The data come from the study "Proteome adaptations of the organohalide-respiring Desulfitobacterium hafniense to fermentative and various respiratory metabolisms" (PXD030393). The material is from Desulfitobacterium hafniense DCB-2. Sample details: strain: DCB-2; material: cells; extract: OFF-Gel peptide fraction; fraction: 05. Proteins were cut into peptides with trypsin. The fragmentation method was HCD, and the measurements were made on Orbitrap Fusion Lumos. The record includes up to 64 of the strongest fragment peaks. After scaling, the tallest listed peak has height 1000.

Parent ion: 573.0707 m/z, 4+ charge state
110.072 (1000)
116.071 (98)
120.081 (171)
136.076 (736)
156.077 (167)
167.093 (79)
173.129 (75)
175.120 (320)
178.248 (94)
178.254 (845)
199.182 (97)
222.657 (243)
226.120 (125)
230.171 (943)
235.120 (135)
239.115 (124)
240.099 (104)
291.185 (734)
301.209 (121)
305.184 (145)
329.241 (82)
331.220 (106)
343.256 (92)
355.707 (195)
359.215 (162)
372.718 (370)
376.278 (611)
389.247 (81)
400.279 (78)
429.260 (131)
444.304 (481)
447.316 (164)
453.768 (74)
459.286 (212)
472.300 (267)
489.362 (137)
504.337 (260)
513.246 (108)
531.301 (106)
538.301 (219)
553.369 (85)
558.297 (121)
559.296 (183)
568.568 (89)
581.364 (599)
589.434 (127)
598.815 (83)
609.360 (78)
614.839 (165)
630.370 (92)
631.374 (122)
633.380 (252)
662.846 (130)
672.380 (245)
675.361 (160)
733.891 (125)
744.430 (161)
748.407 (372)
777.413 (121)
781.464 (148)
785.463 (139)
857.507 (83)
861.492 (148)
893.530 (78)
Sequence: [TMT6plex]-ELHTITHLQGELEDLRR
Confidence in the match: confident
Share of listed intensity explained: 37%
Bond coverage: 10 of 16
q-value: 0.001
Neutral mass: 2288.254 Da
Residues whose order the peaks leave open: T6-H7, Q9-D14
Assigned peaks: 175.12 is y1, 331.22 is y2, 444.30 is y3, 222.66 is y3++, 558.30 is y9++, 614.84 is y10++, 733.89 is y12++, 359.22 is b1, 472.30 is b2, 609.36 is b3, 305.18 is b3++, 355.71 is b4++, 531.30 is b7++, 453.77 is b6-H2O++, 581.36 is a3, 568.57 is prec-H2O++++, 110.07 is imm. H, 230.17 is intact tag